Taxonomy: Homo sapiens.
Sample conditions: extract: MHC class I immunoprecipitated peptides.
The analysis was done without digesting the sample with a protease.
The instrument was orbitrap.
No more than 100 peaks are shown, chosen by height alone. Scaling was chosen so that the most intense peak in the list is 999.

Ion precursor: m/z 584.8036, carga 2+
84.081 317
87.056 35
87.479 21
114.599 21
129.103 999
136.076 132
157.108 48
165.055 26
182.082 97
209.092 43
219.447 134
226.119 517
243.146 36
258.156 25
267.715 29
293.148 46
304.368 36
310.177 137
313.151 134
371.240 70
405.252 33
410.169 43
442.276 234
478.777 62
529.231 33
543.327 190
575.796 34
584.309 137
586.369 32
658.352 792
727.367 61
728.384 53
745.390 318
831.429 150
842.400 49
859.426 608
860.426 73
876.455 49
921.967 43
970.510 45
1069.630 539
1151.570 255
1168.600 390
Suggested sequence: RTLATDSNKY (prob. 99%)
Modified residues: none; Molecular formula: C49H81N15O18; Precursor mass error: +3.6 ppm; Cleavages seen: 8 of 9; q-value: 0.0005; Protein match: Interferon-related developmental regulator 2 (IFRD2, Q12894); Residues: 311-320; Taxon: Homo sapiens; Observed mass: 1167.593 Da
Marked peaks: b(6) = 658.35, b(8) = 859.43, p = 1168.60, b(7) = 745.39, immonium K-NH3 = 84.08, b(4) = 442.28, b(5) = 543.33, a(8) = 831.43, y(2) = 310.18, immonium Y = 136.08, y(1) = 182.08, b(8) isotope = 860.43, b(3) = 371.24, b(7)-H2O = 727.37, b(8)-NH3 = 842.40, y(2)-NH3 = 293.15, NK internal = 243.15, immonium N = 87.06, p-H2O++ = 575.80, b(2) = 258.16